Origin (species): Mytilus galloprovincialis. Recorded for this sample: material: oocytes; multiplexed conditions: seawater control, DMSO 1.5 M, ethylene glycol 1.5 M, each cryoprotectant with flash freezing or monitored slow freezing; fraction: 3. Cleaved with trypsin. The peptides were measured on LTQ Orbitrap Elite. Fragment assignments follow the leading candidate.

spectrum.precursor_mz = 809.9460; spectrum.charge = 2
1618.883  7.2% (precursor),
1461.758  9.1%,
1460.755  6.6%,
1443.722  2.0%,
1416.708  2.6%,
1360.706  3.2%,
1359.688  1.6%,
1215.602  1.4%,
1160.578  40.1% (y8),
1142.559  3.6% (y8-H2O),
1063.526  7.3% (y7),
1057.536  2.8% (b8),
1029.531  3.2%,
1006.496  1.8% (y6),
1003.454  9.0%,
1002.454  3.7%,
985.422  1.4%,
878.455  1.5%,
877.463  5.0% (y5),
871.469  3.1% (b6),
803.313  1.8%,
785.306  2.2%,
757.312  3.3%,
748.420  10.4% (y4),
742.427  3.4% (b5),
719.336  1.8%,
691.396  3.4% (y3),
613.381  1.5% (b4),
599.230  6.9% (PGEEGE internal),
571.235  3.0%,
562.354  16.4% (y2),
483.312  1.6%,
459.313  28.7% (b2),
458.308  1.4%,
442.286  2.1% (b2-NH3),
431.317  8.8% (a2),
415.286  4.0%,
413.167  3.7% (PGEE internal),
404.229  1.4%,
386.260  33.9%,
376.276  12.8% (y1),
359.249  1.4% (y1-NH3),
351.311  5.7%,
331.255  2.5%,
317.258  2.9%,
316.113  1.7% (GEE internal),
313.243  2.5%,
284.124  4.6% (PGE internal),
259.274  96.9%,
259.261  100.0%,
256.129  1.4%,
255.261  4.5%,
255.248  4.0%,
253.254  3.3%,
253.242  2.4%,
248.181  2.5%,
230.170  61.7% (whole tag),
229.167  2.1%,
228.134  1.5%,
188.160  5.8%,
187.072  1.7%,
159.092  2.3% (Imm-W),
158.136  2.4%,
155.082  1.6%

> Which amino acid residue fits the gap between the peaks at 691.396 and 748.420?
Gap of 57.024 observed, consistent with residue mass 57.021 for glycine (G).

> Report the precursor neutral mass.
1617.877 Da, where the mass equals 2 times (m/z − 1.00728).

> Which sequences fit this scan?
TK[+229.1629]PGEEGEWK[+229.1629]
Estimated confidence: very high
Alternatives: none in contention

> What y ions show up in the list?
y1, y2, y3, y4, y5, y6, y7 and y8.